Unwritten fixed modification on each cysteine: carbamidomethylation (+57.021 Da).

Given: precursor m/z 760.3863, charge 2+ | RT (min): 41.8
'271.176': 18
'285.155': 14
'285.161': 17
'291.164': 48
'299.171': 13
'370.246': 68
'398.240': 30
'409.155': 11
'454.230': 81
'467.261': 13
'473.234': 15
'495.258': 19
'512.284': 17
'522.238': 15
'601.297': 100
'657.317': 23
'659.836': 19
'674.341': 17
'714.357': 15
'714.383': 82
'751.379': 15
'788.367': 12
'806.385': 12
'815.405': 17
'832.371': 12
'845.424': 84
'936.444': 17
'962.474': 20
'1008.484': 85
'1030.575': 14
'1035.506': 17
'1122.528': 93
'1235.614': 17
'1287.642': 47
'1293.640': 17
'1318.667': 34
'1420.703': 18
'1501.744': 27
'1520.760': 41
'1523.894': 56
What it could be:
  VGAGLNYMLFYSGK 99%
Formula: C71H106N16O19S
Monoisotopic mass: 1518.7541 Da
Precursor error: +2.6 ppm
Explained intensity: 65%
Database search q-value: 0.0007
Organism: Caulobacter vibrioides
Observed mass: 1518.758 Da
Specificity: one end was not made by the enzyme
Order not fixed by the main ion series: G2-G4, S12-K14
Fragment annotation: {"285.16": "b4", "291.16": "y3", "299.17": "int(GAGL)", "370.25": "a5", "398.24": "b5", "409.16": "int(NYM)", "454.23": "y4", "495.26": "b6-NH3", "512.28": "b6", "522.24": "int(LNYM)", "601.30": "y5", "714.38": "y6", "751.38": "precursor-H2O++", "788.37": "b8-H2O", "806.39": "b8", "845.42": "y7", "1008.48": "y8", "1122.53": "y9", "1235.61": "y10", "1420.70": "y13"}

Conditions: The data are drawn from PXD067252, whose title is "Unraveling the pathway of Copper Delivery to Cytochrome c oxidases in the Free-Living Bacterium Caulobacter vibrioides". The biological source of the sample is Caulobacter vibrioides NA1000. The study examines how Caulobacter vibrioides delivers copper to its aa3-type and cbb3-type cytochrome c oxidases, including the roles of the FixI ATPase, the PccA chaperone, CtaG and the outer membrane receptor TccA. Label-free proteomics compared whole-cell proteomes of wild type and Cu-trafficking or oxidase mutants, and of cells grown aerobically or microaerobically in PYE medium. Digestion was done with trypsin. Instrument | timsTOF Pro.